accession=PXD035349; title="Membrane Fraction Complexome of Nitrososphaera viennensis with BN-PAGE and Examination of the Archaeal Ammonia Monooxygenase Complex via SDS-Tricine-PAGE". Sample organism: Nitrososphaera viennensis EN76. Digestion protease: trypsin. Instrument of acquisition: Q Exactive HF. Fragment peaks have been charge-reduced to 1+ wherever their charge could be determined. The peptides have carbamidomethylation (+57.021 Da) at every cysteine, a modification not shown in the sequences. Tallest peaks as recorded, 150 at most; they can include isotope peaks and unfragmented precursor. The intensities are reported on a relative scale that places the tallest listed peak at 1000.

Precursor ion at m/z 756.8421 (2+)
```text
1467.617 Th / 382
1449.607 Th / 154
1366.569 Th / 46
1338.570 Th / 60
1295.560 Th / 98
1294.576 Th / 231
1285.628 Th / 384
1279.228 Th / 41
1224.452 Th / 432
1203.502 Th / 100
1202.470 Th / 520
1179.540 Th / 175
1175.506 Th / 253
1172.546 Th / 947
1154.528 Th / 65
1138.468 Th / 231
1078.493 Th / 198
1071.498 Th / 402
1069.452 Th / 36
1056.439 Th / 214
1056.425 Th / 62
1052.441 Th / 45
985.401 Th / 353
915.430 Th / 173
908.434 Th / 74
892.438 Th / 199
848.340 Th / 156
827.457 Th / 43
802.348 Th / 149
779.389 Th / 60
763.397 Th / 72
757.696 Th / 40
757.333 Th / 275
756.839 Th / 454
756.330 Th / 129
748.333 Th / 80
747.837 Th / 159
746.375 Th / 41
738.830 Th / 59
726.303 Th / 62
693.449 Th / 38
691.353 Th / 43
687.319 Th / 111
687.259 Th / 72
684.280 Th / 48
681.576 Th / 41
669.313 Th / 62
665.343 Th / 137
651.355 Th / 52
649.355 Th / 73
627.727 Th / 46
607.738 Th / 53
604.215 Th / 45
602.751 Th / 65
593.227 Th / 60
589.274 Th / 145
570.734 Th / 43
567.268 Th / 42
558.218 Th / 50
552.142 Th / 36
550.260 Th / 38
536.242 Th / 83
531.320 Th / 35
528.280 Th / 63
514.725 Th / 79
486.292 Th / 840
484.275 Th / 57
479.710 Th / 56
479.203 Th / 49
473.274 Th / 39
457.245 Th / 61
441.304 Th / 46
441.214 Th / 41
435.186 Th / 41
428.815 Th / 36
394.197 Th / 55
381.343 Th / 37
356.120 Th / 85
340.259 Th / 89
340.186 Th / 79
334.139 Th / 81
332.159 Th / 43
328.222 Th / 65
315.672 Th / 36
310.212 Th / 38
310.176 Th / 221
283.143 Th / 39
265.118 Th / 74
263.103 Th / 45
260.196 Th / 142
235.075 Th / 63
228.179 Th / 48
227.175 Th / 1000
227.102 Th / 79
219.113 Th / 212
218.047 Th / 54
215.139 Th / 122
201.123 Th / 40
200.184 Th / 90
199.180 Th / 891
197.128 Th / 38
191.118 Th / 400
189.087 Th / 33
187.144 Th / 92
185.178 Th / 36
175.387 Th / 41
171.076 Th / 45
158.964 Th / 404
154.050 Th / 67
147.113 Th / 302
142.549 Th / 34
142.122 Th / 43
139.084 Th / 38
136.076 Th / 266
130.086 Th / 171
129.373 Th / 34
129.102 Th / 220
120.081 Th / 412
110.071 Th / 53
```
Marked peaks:
imm H	110.071
imm F	120.081
y1-H2O+	129.102
y1-NH3+	130.086
imm Y	136.076
y1+	147.113
a2+	191.118
b2+	219.113
y2+	310.176
b3+	334.139
b4+	435.186
y3+	457.245
y4+	528.280
y5+	665.343
prec-H2O++	747.837
prec-H2O++ isotope	748.333
prec++	756.839
y6+	802.348
b7+	848.340
y7+	915.430
b8+	985.401
b9+	1056.439
y8+	1078.493
a10+	1175.506
y9+	1179.540
b10+	1203.502
y10+	1294.576
a11+	1338.570
b11+	1366.569
Sequences that fit:
1. AFDTYLDHAFYK and a sodium ion in place of a proton (+21.982 Da), position not fixed by the fragments - very likely
Neutral mass: 1511.670 Da